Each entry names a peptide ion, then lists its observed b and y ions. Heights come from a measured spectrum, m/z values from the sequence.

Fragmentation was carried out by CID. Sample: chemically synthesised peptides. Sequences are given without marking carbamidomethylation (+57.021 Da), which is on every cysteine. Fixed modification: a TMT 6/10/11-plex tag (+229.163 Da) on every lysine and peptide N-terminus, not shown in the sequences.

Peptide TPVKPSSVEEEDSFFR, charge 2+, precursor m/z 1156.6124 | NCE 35
{331.2179, 2} "b1"
{527.3391, 4} "b3"
{556.2878, 40} "y4"
{671.3148, 8} "y5"
{692.4160, 2} "b9²⁺"
{756.9373, 1} "b10²⁺"
{800.3574, 9} "y6"
{821.4586, 2} "b11²⁺"
{878.9721, 6} "b12²⁺"
{884.5970, 32} "b4"
{893.4465, 12} "y13²⁺"
{922.4881, 2} "b13²⁺"
{929.4000, 12} "y7"
{942.9807, 2} "y14²⁺"
{981.6497, 1} "b5"
{991.5071, 100} "y15²⁺"
{996.0223, 3} "b14²⁺"
{1058.4425, 4} "y8"
{1068.6818, 4} "b6"
{1069.5565, 7} "b15²⁺"
{1244.5430, 3} "y10"
{1254.7822, 3} "b8"
{1331.5750, 3} "y11"
{1383.8248, 7} "b9"
{1428.6278, 49} "y12"
{1512.8674, 5} "b10"
{1641.9100, 4} "b11"
{1756.9369, 25} "b12"
{1785.8856, 4} "y13"
{1884.9541, 1} "y14"
{1982.0068, 15} "y15"

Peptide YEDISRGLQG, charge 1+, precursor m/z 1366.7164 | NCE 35
{393.2336, 1} "b1"
{522.2761, 6} "b2"
{530.3045, 2} "y5"
{617.3365, 5} "y6"
{637.3031, 36} "b3"
{730.4206, 100} "y7"
{750.3871, 14} "b4"
{837.4192, 8} "b5"
{845.4476, 35} "y8"
{974.4902, 3} "y9"
{993.5203, 25} "b6"
{1050.5417, 4} "b7"
{1163.6259, 7} "b8"
{1291.6843, 25} "b9"

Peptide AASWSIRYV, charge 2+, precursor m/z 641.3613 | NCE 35
{281.1496, 3} "y2"
{301.2073, 13} "b1"
{372.2444, 12} "b2"
{437.2507, 5} "y3"
{459.2765, 15} "b3"
{501.2901, 100} "b7²⁺"
{550.3348, 8} "y4"
{582.8218, 62} "b8²⁺"
{645.3558, 5} "b4"
{732.3878, 32} "b5"
{823.4461, 8} "y6"
{845.4719, 17} "b6"
{910.4781, 17} "y7"
{981.5153, 22} "y8"

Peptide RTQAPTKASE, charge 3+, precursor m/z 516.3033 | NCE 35
{148.0604, 2} "y1"
{193.6393, 7} "b1²⁺"
{235.0925, 15} "y2"
{244.1631, 10} "b2²⁺"
{306.1296, 5} "y3"
{308.1924, 40} "b3²⁺"
{343.7110, 43} "b4²⁺"
{382.7212, 5} "y5²⁺"
{386.2713, 10} "b1"
{392.2374, 5} "b5²⁺"
{431.2476, 60} "y6²⁺"
{442.7612, 37} "b6²⁺"
{466.7661, 30} "y7²⁺"
{487.3190, 30} "b2"
{530.7955, 2} "y8²⁺"
{581.3193, 5} "y9²⁺"
{615.3776, 82} "b3"
{621.3901, 45} "b7²⁺"
{656.9087, 25} "b8²⁺"
{663.3875, 37} "y4"
{686.4147, 100} "b4"
{700.4247, 12} "b9²⁺"
{764.4351, 25} "y5"
{861.4879, 95} "y6"
{884.5151, 5} "b6"
{932.5250, 15} "y7"
{1060.5836, 5} "y8"
{1161.6312, 2} "y9"

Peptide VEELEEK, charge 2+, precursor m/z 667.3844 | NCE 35
{329.2386, 48} "b1"
{376.2757, 90} "y1"
{438.7474, 2} "y5²⁺"
{458.2812, 69} "b2"
{503.2687, 26} "y6²⁺"
{505.3183, 84} "y2"
{587.3238, 92} "b3"
{634.3609, 84} "y3"
{700.4079, 38} "b4"
{747.4450, 79} "y4"
{829.4504, 77} "b5"
{876.4876, 71} "y5"
{958.4930, 80} "b6"
{1005.5302, 100} "y6"

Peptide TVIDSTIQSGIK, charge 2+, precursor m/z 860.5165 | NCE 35
{331.2179, 14} "b1"
{376.2757, 28} "y1"
{430.2863, 22} "b2"
{489.3598, 6} "y2"
{543.3704, 19} "b3"
{546.3813, 18} "y3"
{633.4133, 29} "y4"
{658.3973, 100} "b4"
{745.4293, 16} "b5"
{761.4719, 21} "y5"
{846.4770, 9} "b6"
{874.5559, 16} "y6"
{959.5611, 17} "b7"
{975.6036, 13} "y7"
{1062.6356, 95} "y8"
{1087.6196, 20} "b8"
{1174.6517, 8} "b9"
{1177.6626, 32} "y9"
{1231.6731, 8} "b10"
{1290.7467, 24} "y10"
{1344.7572, 18} "b11"
{1389.8151, 12} "y11"

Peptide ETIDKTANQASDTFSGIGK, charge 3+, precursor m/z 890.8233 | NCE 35
{345.7210, 1} "y5²⁺"
{359.2128, 3} "b1"
{376.2757, 23} "y1"
{433.2972, 44} "y2"
{460.2605, 16} "b2"
{469.7791, 1} "y7²⁺"
{523.3184, 3} "b5²⁺"
{527.2925, 3} "y8²⁺"
{546.3813, 11} "y3"
{570.8085, 3} "y9²⁺"
{573.8422, 13} "b6²⁺"
{603.4027, 36} "y4"
{606.3271, 3} "y10²⁺"
{609.3607, 13} "b7²⁺"
{666.3822, 26} "b8²⁺"
{670.3564, 3} "y11²⁺"
{688.3715, 7} "b4"
{690.4348, 49} "y5"
{727.3779, 4} "y12²⁺"
{730.4115, 24} "b9²⁺"
{762.8964, 6} "y13²⁺"
{765.9301, 54} "b10²⁺"
{809.4460, 33} "b11²⁺"
{813.4202, 7} "y14²⁺"
{837.5032, 43} "y6"
{866.9595, 100} "b12²⁺"
{917.4833, 34} "b13²⁺"
{938.5508, 74} "y7"
{991.0176, 19} "b14²⁺"
{992.0492, 33} "y15²⁺"
{1034.5336, 29} "b15²⁺"
{1045.6294, 4} "b5"
{1049.5626, 6} "y16²⁺"
{1053.5778, 21} "y8"
{1063.0443, 39} "b16²⁺"
{1106.1047, 23} "y17²⁺"
{1119.5863, 40} "b17²⁺"
{1140.6099, 29} "y9"
{1146.6770, 6} "b6"
{1148.0970, 14} "b18²⁺"
{1156.6285, 3} "y18²⁺"
{1211.6470, 20} "y10"
{1217.7142, 4} "b7"
{1331.7571, 3} "b8"
{1339.7056, 4} "y11"
{1453.7484, 4} "y12"
{1459.8157, 3} "b9"
{1524.7855, 4} "y13"
{1530.8528, 1} "b10"
{1625.8333, 6} "y14"